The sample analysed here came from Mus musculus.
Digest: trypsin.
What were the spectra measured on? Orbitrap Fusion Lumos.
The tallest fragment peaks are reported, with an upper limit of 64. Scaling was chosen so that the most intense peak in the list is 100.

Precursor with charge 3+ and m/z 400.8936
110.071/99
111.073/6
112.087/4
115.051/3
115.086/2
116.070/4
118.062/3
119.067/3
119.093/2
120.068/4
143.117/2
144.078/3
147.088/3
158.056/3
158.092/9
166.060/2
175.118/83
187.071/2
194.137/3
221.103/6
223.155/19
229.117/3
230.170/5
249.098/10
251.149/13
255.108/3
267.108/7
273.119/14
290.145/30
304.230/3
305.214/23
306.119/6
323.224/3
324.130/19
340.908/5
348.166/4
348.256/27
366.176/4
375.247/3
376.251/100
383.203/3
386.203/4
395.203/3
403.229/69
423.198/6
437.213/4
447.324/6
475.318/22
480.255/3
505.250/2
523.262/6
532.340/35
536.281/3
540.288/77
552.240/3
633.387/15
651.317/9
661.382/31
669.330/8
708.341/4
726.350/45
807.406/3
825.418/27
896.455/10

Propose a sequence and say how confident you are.
[+304.2071]-AVGEHIDR (99%)

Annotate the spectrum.
mz,ion
175.118,y1
290.145,y2
403.229,y3
540.288,y4
669.330,y5
726.350,y6
825.418,y7
376.251,b1
475.318,b2
532.340,b3
661.382,b4
158.092,y1-NH3
273.119,y2-NH3
386.203,y3-NH3
523.262,y4-NH3
651.317,y5-H2O
708.341,y6-H2O
807.406,y7-H2O
348.256,a1
447.324,a2
633.387,a4
187.071,int(GE)
223.155,int(HI-CO)
229.117,int(ID)
249.098,int(EH-H2O)
251.149,int(HI)
267.108,int(EH)
306.119,int(GEH-H2O)
324.130,int(GEH)
366.176,int(HID)
423.198,int(VGEH)
437.213,int(GEHI)
110.071,imm. H
112.087,imm. R-NH3
305.214,intact tag
111.073,imm. H isotope